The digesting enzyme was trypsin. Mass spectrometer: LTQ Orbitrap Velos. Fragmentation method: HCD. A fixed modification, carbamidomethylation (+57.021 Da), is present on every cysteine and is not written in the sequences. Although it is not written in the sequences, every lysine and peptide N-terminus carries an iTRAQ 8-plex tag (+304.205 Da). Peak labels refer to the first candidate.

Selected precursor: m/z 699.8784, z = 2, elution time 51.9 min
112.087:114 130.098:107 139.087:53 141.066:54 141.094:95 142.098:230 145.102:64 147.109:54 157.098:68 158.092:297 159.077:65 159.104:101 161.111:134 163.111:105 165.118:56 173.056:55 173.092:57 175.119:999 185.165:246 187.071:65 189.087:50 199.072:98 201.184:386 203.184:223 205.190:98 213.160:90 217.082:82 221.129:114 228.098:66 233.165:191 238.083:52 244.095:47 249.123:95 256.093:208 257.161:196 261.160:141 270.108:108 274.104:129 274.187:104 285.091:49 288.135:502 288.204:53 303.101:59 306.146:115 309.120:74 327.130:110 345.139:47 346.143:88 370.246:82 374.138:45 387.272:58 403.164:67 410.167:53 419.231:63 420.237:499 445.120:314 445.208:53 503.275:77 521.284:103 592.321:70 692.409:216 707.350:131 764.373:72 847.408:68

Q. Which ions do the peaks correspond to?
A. 175.119 = y1 +R, 274.187 = y2 +V, 387.272 = y3 +L, 692.409 = y6 +GTF, 420.237 = b1 +D, 521.284 = b2 +T, 592.321 = b3 +A, 707.350 = b4 +D, 764.373 = b5 +G, 158.092 = y1-17, 257.161 = y2-17, 370.246 = y3-17, 503.275 = b2-18, 847.408 = b6-18, 244.095 = internal ADG, 256.093 = internal DGT-18, 274.104 = internal DGT, 288.135 = internal GTF-18, 306.146 = internal GTF, 345.139 = internal TADG, 419.231 = internal GTFL, 112.087 = Imm-R-17

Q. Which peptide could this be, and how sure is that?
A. DTADGTFLVR, probability 0.99